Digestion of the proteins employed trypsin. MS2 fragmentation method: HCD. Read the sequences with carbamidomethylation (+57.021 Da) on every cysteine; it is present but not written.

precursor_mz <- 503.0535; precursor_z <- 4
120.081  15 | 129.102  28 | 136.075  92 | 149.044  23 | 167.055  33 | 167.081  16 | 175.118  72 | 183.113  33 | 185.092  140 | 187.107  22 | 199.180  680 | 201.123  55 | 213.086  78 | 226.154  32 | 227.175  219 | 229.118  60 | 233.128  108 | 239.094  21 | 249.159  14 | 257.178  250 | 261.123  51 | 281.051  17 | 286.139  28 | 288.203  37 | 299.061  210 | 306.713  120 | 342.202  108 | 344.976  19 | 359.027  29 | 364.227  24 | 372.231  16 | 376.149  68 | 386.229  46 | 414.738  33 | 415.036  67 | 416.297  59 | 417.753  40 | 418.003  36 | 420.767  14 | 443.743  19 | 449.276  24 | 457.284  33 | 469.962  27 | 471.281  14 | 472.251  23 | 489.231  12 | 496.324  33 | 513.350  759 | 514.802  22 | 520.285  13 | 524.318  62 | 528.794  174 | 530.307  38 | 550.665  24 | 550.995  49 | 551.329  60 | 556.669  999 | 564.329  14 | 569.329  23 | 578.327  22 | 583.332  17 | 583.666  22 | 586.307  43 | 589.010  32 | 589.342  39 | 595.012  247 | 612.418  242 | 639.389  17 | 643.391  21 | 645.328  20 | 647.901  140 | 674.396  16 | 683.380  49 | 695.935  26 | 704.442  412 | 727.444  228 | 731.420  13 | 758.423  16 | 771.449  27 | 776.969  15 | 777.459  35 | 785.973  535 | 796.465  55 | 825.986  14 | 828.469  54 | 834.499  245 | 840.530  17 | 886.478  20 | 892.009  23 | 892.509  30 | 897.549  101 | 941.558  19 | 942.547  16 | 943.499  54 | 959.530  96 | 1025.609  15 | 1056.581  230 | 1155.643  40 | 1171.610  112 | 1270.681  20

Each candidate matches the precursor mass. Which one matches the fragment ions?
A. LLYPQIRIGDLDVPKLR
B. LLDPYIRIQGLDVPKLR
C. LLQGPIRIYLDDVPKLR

Option B. b and y ions with a match: 14 for A, 25 for B and 12 for C.

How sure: 0.99
Marked peaks: 136.075 -> immonium Y; 175.118 -> y1+; 185.092 -> DP-CO internal; 199.180 -> a2+; 201.123 -> LD-CO internal; 213.086 -> DP internal; 226.154 -> PK internal; 227.175 -> b2+; 229.118 -> LD internal; 233.128 -> PY-CO internal; 257.178 -> y4++; 261.123 -> PY internal; 286.139 -> GLD internal; 288.203 -> y2+; 306.713 -> y5++; 342.202 -> b3+; 364.227 -> y6++; 376.149 -> DPY internal; 416.297 -> y3+; 417.753 -> y14++++; 418.003 -> y14++++ 13C; 420.767 -> y7++; 449.276 -> y8++; 469.962 -> y12+++; 489.231 -> LDPY internal; 496.324 -> y4-NH3+; 513.350 -> y4+; 524.318 -> y13+++; 530.307 -> PYIR internal; 556.669 -> y14+++; 595.012 -> y15+++; 612.418 -> y5+; 639.389 -> y11-NH3++; 643.391 -> PYIRI internal; 647.901 -> y11++; 695.935 -> y12-NH3++; 704.442 -> y12++; 727.444 -> y6+; 771.449 -> PYIRIQ internal; 776.969 -> y13-H2O++; 777.459 -> y13-NH3++; 785.973 -> y13++; 825.986 -> y14-NH3++; 834.499 -> y14++; 840.530 -> y7+; 892.009 -> y15++; 892.509 -> y15++ 13C; 897.549 -> y8+; 1025.609 -> y9+